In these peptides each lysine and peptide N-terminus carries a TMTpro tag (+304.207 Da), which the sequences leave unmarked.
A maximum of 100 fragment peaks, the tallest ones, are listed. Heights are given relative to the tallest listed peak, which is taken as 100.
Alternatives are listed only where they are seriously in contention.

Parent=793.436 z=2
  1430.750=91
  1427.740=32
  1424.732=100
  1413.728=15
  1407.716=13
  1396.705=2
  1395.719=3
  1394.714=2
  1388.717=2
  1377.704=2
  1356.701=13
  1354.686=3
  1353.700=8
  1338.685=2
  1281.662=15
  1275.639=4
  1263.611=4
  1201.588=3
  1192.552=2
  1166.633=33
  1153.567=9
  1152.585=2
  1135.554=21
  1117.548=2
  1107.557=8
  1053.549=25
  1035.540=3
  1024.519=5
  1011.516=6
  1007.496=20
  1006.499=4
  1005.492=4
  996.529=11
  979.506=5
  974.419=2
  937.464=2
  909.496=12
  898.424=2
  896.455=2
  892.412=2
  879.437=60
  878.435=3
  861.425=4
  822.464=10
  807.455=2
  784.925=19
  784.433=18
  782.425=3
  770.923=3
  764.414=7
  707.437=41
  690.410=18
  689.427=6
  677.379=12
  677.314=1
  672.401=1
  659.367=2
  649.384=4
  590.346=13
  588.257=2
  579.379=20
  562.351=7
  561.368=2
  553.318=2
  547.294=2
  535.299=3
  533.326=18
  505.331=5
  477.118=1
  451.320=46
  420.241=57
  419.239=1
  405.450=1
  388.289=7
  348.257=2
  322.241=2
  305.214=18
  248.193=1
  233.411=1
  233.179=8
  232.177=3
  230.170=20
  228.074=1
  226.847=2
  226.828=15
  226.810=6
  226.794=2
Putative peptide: DLGSSDQQK
Certainty: 0.99
Runners-up: nothing close
Molecular formula: C54[13C]14H114N14[15N]4O24; Monoisotopic mass: 1584.8604 Da; Protein match: ATP synthase subunit b (atpF, Q6MGM3); Location: 167-175; Measured neutral mass: 1584.857 Da; Order taken from the database: none
Fragment annotation: intact tag (305.214) | b1 (420.241) | y1 (451.320) | a2 (505.331) | b2 (533.326) | y2-H2O (561.368) | a3 (562.351) | y2 (579.379) | b3 (590.346) | a4 (649.384) | b4-H2O (659.367) | b4 (677.379) | y3-H2O (689.427) | y3-NH3 (690.410) | y3 (707.437) | b5 (764.414) | precursor-H2O 2+ (784.433) | precursor-NH3 2+ (784.925) | y4 (822.464) | b6-H2O (861.425) | b6 (879.437) | y5 (909.496) | y6-NH3 (979.506) | y6 (996.529) | b7 (1007.496) | y7-H2O (1035.540) | y7 (1053.549) | a8 (1107.557) | b8-H2O (1117.548) | b8 (1135.554) | y8 (1166.633)

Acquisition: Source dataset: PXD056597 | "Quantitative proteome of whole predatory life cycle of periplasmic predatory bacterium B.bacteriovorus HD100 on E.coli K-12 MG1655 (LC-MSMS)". The sample comes from Bdellovibrio bacteriovorus HD100. The digesting enzyme was trypsin. Analysis was carried out on Orbitrap Fusion Lumos.